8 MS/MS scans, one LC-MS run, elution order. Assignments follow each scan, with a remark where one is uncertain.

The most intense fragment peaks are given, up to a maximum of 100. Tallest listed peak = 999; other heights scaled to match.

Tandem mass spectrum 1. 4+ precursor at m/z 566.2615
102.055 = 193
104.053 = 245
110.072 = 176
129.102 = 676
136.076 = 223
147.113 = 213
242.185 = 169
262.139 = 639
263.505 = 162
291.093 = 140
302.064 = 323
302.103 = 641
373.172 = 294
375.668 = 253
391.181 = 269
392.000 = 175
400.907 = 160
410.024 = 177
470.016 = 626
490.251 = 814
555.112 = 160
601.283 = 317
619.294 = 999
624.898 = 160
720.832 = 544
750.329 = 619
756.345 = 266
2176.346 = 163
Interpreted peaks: 102.055 imm(E), 104.053 imm(M), 110.072 imm(H), 129.102 y1-18, 147.113 y1, 242.185 b2, 262.139 y2, 373.172 y3-18, 375.668 y6^2+, 391.181 y3, 490.251 y4, 601.283 y5-18, 619.294 y5, 720.832 b13^2+, 750.329 y6, 756.345 b14^2+
Putative peptide: LKHEEDKEAASSDAMEVEDK isolated at M+1, very likely, 90%
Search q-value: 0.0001 | Observed mass: 2261.017 Da (M+1 peak)

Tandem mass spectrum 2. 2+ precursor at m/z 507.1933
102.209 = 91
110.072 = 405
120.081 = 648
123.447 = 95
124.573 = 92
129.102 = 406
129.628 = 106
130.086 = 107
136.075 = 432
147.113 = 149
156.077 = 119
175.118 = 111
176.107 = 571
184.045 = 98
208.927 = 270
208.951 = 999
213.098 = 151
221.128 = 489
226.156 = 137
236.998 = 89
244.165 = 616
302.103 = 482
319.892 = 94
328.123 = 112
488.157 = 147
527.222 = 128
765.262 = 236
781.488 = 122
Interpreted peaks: 110.072 imm(H), 120.081 imm(F), 136.075 imm(Y), 156.077 y1, 213.098 y2, 221.128 a2, 328.123 y3, 488.157 y4, 765.262 y6
Putative peptide: FTYNC[Carbamidomethyl]DGH, very likely, 90%
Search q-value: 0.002 | Observed mass: 1012.372 Da | Specificity: one end was not made by the enzyme

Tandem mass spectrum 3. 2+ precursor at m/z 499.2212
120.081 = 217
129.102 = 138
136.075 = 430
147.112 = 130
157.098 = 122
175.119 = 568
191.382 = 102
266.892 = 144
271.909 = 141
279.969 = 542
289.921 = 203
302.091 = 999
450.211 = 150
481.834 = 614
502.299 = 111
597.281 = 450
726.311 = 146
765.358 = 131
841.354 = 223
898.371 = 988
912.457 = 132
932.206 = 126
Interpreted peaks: 120.081 imm(F), 129.102 a2, 157.098 b2, 175.119 y1, 450.211 y3, 597.281 y4, 841.354 y6, 898.371 y7
Putative peptide: VGDEFGW[Dioxidation]R, very likely, 90%
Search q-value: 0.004 | Observed mass: 996.428 Da

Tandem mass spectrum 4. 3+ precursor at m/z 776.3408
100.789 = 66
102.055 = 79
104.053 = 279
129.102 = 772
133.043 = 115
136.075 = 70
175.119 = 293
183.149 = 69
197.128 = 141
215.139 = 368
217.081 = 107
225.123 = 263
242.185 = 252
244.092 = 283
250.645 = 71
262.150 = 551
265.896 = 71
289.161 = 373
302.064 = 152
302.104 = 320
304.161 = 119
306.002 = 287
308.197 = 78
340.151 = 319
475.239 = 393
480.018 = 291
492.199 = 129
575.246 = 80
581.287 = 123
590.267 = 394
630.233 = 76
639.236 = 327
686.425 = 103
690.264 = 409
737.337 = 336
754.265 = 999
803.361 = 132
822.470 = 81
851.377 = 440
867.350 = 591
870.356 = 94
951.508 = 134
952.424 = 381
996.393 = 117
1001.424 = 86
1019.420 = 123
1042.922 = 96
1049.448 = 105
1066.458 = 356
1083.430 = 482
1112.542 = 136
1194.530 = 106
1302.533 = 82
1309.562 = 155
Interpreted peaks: 102.055 imm(E), 104.053 imm(M), 133.043 imm(C(cam)), 175.119 y1, 242.185 b2, 262.150 y2, 308.197 internal LPP, 492.199 y4, 639.236 y5, 690.264 y6-64, 754.265 y6, 822.470 b8, 867.350 y7, 951.508 b9, 996.393 y8, 1019.420 y9-64, 1083.430 y9
Putative peptide: KLPPISADEC[Carbamidomethyl]MSEIDM[Oxidation]DDSR isolated at M+2, near certain, 99%
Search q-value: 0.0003 | Observed mass: 2326.001 Da (M+2 peak)

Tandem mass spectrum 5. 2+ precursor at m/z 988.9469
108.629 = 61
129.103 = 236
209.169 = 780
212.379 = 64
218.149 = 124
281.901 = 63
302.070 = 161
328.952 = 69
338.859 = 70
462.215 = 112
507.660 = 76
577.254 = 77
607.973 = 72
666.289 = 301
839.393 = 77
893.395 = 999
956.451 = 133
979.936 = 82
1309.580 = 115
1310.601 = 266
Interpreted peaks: 129.103 y1-18, 218.149 y2, 462.215 y4, 577.254 y5, 666.289 b5, 839.393 y7, 1309.580 y11
Putative peptide: KFM[Oxidation]QDPMEIYVDDEAK isolated at M+2, very likely, 90%
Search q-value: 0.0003 | Observed mass: 1975.879 Da (M+2 peak)

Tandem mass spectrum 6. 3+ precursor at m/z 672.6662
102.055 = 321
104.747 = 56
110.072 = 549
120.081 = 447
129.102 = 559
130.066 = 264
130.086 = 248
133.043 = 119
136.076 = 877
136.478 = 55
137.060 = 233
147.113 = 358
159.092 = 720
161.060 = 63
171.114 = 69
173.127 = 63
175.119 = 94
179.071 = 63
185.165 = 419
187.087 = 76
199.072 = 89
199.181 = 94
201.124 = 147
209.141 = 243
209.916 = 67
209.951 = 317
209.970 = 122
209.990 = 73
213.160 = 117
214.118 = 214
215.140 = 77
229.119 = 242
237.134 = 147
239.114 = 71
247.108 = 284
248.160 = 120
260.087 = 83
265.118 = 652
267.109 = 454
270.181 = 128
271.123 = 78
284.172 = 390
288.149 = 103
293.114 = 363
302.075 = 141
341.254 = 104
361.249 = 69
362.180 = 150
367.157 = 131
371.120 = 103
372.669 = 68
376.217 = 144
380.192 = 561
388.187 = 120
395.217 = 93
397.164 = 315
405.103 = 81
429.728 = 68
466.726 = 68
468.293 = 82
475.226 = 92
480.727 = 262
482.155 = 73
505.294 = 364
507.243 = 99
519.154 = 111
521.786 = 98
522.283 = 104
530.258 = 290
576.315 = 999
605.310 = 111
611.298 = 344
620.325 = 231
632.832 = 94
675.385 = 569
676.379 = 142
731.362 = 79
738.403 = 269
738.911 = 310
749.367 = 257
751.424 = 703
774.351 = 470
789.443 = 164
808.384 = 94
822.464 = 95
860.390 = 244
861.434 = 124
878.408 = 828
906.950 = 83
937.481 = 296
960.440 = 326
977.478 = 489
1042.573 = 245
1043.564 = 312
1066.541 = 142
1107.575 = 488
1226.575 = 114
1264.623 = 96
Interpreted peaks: 102.055 imm(E), 110.072 imm(H), 129.102 y1-18, 130.086 y1-17, 133.043 imm(C(cam)), 147.113 y1, 159.092 imm(W), 239.114 a2, 267.109 b2, 284.172 y2, 362.180 b3-18, 376.217 y6^2+, 380.192 b3, 395.217 b7^2+, 468.293 y4, 519.154 internal NC[Carbamidomethyl]ED, 576.315 b5, 675.385 b6, 751.424 y6, 774.351 b13^2+, 822.464 y7, 1066.541 y9, 1226.575 y10
Putative peptide: HELPVVNC[Carbamidomethyl]EDAPWALHK isolated at M+1, near certain, 99%
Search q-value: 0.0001 | Observed mass: 2014.977 Da (M+1 peak)

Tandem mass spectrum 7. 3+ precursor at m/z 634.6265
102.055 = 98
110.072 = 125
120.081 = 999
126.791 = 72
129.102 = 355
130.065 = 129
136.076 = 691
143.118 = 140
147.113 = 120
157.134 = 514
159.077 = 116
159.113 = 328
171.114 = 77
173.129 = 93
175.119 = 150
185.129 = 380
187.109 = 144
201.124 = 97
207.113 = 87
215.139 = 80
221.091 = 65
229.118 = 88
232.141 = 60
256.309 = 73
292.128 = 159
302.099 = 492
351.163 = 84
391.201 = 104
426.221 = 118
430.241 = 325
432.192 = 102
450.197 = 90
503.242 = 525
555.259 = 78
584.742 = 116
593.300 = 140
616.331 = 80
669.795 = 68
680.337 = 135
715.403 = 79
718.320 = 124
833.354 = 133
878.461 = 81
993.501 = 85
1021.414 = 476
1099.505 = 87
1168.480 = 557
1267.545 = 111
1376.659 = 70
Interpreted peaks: 102.055 imm(E), 110.072 imm(H), 120.081 imm(F), 136.076 imm(Y), 157.134 a2, 159.077 internal AS, 175.119 y1, 185.129 b2, 221.091 internal GY, 232.141 y2, 292.128 internal AGY, 426.221 y4, 555.259 y5, 584.742 y10^2+, 669.795 y12^2+, 718.320 y6, 833.354 y7, 1021.414 y9, 1168.480 y10, 1267.545 y11
Putative peptide: LASAGYAVFGMDYEGHGR isolated at M+1, near certain, 99%
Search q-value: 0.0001 | Observed mass: 1900.858 Da (M+1 peak)

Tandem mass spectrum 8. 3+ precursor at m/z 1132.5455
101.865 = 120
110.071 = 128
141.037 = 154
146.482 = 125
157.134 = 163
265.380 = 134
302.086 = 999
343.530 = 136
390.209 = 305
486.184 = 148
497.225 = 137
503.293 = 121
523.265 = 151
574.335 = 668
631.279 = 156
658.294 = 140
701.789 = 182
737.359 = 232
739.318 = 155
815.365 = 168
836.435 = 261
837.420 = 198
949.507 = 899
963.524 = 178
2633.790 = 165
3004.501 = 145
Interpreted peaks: 110.071 imm(H), 390.209 y3, 503.293 y4, 574.335 y5, 631.279 b6, 658.294 b13^2+, 701.789 b14^2+, 963.524 y8
Putative peptide: HGNAHNPTWAGGDSILADSGTEQLEFIALSQR isolated at M+3, long shot, 35%; or HGN[Deamidated]AHNPTWAGGDSILADSGTEQLEFIALSQR isolated at M+2, long shot, 10%; or HGNAHN[Deamidated]PTWAGGDSILADSGTEQLEFIALSQR isolated at M+2, long shot, 5%; or HGNAHNPTWAGGDSILADSGTEQ[Deamidated]LEFIALSQR isolated at M+2, long shot, 5%
A deamidated peptide is hard to tell from a heavier isotope of the unmodified one.
Observed mass: 3394.615 Da (M+3 peak)

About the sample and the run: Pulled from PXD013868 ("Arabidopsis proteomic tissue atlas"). The sample originates from Arabidopsis thaliana. Recorded for this sample: strain: Columbia-0; genotype: wild type. Proteins were digested with trypsin. Recorded with HCD fragmentation (instrument: Q Exactive HF).